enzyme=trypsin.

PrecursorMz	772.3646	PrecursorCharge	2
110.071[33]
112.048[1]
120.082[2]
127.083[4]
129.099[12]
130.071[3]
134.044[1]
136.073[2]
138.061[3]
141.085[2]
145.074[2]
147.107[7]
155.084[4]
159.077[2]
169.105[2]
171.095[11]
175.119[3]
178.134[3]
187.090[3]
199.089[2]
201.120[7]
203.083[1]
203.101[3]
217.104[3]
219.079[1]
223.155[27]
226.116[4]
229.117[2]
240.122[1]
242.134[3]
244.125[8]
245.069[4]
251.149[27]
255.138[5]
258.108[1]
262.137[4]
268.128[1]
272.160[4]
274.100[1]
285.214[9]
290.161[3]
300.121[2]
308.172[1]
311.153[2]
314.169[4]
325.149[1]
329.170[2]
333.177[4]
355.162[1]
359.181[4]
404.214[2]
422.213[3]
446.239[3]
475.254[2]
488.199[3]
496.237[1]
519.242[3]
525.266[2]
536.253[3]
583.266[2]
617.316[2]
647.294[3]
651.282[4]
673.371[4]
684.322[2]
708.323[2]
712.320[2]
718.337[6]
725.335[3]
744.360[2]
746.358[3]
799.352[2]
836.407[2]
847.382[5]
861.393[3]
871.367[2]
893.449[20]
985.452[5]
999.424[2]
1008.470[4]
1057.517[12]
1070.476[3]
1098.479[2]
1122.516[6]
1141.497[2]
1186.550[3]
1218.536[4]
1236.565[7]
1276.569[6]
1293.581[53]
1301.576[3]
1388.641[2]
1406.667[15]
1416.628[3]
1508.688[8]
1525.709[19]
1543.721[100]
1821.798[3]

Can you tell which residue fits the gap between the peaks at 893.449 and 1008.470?
Difference 115.021, in line with aspartate (D) (residue mass 115.027).

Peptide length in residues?
14 amino acid residues.

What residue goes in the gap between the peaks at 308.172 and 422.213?
A gap of 114.041 fits asparagine (N), residue mass 114.043.

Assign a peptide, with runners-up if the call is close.
HLGNNDGYNLSSPR
Match confidence: confident, 99%
Other contenders: none in contention

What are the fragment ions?
175.119 y1
446.239 y4
673.371 y6
893.449 y8
1008.470 y9
1122.516 y10
1236.565 y11
1293.581 y12
647.294 y12++
1406.667 y13
251.149 b2
308.172 b3
422.213 b4
536.253 b5
651.282 b6
871.367 b8
1098.479 b10
496.237 y9-NH3++
1218.536 y11-H2O
1276.569 y12-NH3
1388.641 y13-H2O
290.161 b3-H2O
223.155 a2
1543.721 precursor
110.071 H immonium